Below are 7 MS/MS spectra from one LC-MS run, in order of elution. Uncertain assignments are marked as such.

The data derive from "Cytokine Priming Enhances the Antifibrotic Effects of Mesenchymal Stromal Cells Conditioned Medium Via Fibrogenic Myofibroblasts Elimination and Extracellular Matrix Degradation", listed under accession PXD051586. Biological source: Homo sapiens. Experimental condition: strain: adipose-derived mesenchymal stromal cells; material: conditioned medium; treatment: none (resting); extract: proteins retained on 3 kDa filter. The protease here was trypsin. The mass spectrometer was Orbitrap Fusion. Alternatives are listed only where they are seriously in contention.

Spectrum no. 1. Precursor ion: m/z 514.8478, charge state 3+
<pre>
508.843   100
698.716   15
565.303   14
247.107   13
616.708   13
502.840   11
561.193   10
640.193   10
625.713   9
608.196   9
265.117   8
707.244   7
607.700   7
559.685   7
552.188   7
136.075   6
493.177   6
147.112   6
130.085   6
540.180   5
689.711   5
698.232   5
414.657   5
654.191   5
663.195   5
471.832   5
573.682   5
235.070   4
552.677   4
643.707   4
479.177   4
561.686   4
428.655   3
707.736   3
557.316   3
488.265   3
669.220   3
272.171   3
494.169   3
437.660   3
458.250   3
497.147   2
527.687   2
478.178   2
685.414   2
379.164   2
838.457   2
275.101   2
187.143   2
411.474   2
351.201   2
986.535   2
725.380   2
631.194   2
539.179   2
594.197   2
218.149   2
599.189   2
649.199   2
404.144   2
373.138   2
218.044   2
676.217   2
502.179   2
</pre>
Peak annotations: 130.085 y1-NH3 | 136.075 imm. Y | 147.112 y1 | 218.149 y2 | 265.117 a2 | 275.101 b2-H2O | 379.164 y3 | 404.144 b3-H2O | 471.832 y11 3+ | 508.843 precursor-H2O 3+ | 540.180 y4 | 552.188 y9-H2O 2+ | 552.677 y9-NH3 2+ | 561.193 y9 2+ | 616.708 y10-H2O 2+ | 625.713 y10 2+ | 669.220 y5 | 707.244 y11 2+
Possible sequences:
#1 EYEATLEEC[Carboxymethyl]C[Carboxymethyl]AK plus a calcium ion in place of two protons (+37.947 Da), site not determined (probable, 90%)

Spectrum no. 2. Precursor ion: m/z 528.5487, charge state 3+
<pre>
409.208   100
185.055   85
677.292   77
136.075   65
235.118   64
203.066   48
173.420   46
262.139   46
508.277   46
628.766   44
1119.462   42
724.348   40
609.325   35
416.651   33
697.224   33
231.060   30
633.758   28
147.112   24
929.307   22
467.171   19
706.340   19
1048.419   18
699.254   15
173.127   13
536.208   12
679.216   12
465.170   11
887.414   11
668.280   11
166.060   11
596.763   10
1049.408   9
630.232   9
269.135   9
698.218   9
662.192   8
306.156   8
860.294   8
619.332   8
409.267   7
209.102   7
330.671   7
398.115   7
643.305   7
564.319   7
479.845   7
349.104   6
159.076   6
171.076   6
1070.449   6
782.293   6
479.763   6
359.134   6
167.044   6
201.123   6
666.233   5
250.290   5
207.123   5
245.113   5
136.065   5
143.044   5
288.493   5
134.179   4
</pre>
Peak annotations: 136.075 imm. Y | 147.112 y1 | 173.127 int TV-CO | 201.123 int TV | 203.066 a2 | 207.123 int PH-CO | 209.102 int HA | 231.060 b2 | 235.118 int PH | 245.113 y2-NH3 | 262.139 y2 | 306.156 int PHA | 409.208 y3 | 465.170 b4 | 467.171 int PHAC[Carboxymethyl] | 508.277 y4 | 536.208 b5 | 609.325 y5 | 628.766 y10 2+ | 630.232 int PHAC[Carboxymethyl]Y | 668.280 y11-H2O 2+ | 677.292 y11 2+ | 679.216 b6-H2O | 697.224 b6 | 706.340 y6-H2O | 724.348 y6 | 860.294 b7 | 887.414 y7 | 1048.419 y8 | 1119.462 y9
Possible sequences:
#1 DDPHAC[Carboxymethyl]YS[Formyl]TVFDK (favoured, 80%)
#2 DDPHAC[Carboxymethyl]YST[Formyl]VFDK (outside chance, 10%)

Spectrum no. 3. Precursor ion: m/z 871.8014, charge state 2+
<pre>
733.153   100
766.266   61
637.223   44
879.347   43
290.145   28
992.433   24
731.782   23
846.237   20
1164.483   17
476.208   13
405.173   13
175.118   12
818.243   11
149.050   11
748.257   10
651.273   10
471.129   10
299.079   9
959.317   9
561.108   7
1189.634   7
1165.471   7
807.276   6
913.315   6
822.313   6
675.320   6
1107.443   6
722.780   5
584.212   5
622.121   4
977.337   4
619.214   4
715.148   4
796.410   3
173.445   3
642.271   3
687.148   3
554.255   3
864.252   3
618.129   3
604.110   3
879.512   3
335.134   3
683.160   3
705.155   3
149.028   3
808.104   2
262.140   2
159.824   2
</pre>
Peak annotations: 175.118 y1 | 290.145 y2 | 299.079 int C[Carboxymethyl]H | 405.173 y3 | 471.129 int C[Carboxymethyl]HGD | 476.208 y4 | 561.108 b4-H2O | 618.129 b5-H2O | 619.214 y5-H2O | 637.223 y5 | 642.271 y11-H2O 2+ | 651.273 y11 2+ | 722.780 y12-H2O 2+ | 731.782 y12 2+ | 733.153 b6-H2O | 748.257 y6-H2O | 766.266 y6 | 807.276 y13 2+ | 846.237 b7-H2O | 864.252 b7 | 879.347 y7 | 959.317 b8-H2O | 977.337 b8 | 992.433 y8 | 1164.483 y10
Possible sequences:
#1 EC[Trioxidation]C[Carboxymethyl]HGDLLEC[Carboxymethyl]ADDR (probable, 90%)

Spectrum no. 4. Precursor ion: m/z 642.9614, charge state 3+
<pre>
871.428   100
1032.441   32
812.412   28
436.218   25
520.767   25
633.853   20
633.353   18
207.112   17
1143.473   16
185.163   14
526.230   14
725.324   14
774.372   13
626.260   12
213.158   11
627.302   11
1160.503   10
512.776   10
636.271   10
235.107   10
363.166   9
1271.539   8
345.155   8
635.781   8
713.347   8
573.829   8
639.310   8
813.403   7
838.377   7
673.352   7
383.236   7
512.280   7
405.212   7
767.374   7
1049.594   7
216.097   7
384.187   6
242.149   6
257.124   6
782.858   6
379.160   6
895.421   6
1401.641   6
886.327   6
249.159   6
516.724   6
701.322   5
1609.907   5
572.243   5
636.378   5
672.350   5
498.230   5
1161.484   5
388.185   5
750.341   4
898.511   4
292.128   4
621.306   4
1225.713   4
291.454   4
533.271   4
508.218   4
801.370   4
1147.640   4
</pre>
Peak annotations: 207.112 a2 | 216.097 int SQ | 235.107 b2 | 242.149 int LQ | 257.124 int QQ | 292.128 int QY | 345.155 b3-H2O | 363.166 b3 | 379.160 int SQY | 383.236 y3 | 405.212 int QYL | 436.218 y7 2+ | 498.230 a4 | 508.218 b4-H2O | 512.280 y4 | 516.724 y8 2+ | 526.230 b4 | 533.271 int QYLQ | 572.243 y9-NH3 2+ | 621.306 b5-H2O | 627.302 y5 | 635.781 y10-H2O 2+ | 636.271 y10-NH3 2+ | 639.310 b5 | 701.322 y11 2+ | 725.324 int PFDEHV | 750.341 b6-NH3 | 767.374 b6 | 774.372 y6 | 782.858 y12 2+ | 838.377 y13-NH3 2+ | 871.428 y7 | 895.421 b7 | 1032.441 y8 | 1143.473 y9-NH3 | 1160.503 y9 | 1271.539 y10-NH3 | 1401.641 y11
Possible sequences:
#1 FSQYLQQC[Carboxymethyl]PFDEHVK (secure, 99%)

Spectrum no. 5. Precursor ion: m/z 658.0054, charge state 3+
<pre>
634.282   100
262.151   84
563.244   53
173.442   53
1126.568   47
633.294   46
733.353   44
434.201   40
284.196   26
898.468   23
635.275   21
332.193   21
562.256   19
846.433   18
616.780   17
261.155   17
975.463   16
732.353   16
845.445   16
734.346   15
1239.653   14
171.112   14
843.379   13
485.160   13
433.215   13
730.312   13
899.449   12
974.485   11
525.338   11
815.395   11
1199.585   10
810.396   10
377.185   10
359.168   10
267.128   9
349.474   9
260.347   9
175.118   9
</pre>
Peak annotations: 171.112 b2 | 175.118 y1 | 262.151 y2 | 284.196 b3 | 359.168 y3-H2O | 377.185 y3 | 434.201 y4 | 525.338 b5 | 563.244 y5 | 634.282 y6 | 733.353 y7 | 846.433 y8 | 898.468 b9 | 975.463 y9 | 1126.568 b11 | 1239.653 b12
Possible sequences:
#1 AVILQGSNDVELVAEGN[Deamidated]SR (secure, 98%)

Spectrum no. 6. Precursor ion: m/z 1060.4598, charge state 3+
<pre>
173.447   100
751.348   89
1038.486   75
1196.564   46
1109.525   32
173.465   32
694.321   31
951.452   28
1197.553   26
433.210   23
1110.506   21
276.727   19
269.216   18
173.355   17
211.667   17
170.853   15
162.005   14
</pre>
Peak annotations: 433.210 y5 | 694.321 y8 | 751.348 y9 | 951.452 y11 | 1038.486 y12 | 1109.525 y13 | 1196.564 y14
Possible sequences:
#1 VC[Carboxymethyl]GRGGGGSFGYSYGGGSGGGFSASSLGGGFGGGSR selected as M+1 (uncertain, 60%)

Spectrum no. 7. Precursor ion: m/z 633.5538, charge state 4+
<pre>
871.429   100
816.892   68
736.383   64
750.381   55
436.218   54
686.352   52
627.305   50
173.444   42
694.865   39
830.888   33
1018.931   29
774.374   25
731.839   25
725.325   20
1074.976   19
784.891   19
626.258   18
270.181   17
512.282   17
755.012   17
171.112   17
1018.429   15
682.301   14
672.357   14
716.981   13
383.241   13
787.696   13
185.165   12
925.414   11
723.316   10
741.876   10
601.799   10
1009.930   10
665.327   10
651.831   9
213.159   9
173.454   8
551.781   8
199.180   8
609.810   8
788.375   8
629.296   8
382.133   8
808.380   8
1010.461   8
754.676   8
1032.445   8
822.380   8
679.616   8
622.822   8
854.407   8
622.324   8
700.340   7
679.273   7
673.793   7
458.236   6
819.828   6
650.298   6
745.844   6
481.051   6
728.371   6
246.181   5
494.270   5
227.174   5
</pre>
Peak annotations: none made
Possible sequences: no peptide assigned